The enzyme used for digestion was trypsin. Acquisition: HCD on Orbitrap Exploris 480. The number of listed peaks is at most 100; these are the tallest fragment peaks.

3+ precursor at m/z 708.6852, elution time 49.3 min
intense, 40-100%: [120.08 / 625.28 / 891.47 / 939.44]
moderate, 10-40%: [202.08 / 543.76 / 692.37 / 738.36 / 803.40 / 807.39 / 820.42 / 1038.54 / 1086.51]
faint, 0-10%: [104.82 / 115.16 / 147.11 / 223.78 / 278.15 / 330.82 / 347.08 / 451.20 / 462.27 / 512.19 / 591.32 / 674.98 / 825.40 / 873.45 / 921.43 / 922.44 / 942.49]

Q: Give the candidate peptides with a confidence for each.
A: HQDMLLSNFFAQTEALMK
Assignment confidence: very high

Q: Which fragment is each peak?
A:
120.08 → imm F
147.11 → y(1)
202.08 → internal SN
278.15 → y(2)
462.27 → y(4)
512.19 → b(4)
543.76 → b(9)^2+
591.32 → y(5)
625.28 → b(5)
692.37 → y(6)
738.36 → b(6)
803.40 → y(7)-17
807.39 → b(7)-18
820.42 → y(7)
825.40 → b(7)
873.45 → y(8)-18
891.47 → y(8)
921.43 → b(8)-18
939.44 → b(8)
1038.54 → y(9)
1086.51 → b(9)